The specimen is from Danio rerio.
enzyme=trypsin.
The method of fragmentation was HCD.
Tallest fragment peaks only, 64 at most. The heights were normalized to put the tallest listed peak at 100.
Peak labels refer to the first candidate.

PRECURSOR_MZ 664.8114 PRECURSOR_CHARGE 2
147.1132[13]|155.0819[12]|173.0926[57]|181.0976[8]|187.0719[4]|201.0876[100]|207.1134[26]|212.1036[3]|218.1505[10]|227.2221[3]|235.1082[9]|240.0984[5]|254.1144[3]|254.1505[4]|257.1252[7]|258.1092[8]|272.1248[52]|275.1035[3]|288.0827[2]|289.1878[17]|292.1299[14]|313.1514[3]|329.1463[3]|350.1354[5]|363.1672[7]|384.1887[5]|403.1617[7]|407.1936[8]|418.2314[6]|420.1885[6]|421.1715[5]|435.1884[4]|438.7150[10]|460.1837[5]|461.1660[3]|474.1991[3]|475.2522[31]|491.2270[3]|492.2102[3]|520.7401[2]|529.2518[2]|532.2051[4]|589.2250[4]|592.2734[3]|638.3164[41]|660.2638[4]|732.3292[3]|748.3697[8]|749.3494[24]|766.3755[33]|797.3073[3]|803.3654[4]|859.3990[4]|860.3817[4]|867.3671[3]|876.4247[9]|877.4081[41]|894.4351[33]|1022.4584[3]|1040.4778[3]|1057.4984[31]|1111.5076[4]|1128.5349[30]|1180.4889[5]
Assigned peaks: 147.1132 y1+ +K, 218.1505 y2+ +A, 289.1878 y3+ +A, 418.2314 y4+ +E, 475.2522 y5+ +G, 638.3164 y6+ +Y, 766.3755 y7+ +Q, 894.4351 y8+ +Q, 1057.4984 y9+ +Y, 529.2518 y9++, 1128.5349 y10+ +A, 201.0876 b2+ +AE, 272.1248 b3+ +A, 435.1884 b4+ +Y, 748.3697 y7-H2O+, 749.3494 y7-NH3+, 876.4247 y8-H2O+, 877.4081 y8-NH3+, 438.7150 y8-H2O++, 1040.4778 y9-NH3+, 520.7401 y9-NH3++, 1111.5076 y10-NH3+, 254.1144 b3-H2O+, 173.0926 a2+, 407.1936 a4+, 187.0719 internal-GE, 207.1134 internal-AY-CO, 235.1082 internal-AY, 240.0984 internal-GEA-H2O, 257.1252 internal-QQ, 258.1092 internal-GEA, 292.1299 internal-YQ, 329.1463 internal-GEAA, 350.1354 internal-YGE, 363.1672 internal-AYQ, 420.1885 internal-YQQ, 421.1715 internal-YGEA, 491.2270 internal-AYQQ, 492.2102 internal-EAYQ
Suggested sequence: AEAYQQYGEAAK, probability 99%
PTMs: none
Calculated mass: 1327.6044 Da
Bonds covered: 10 of 11
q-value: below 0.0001
Observed mass: 1327.608 Da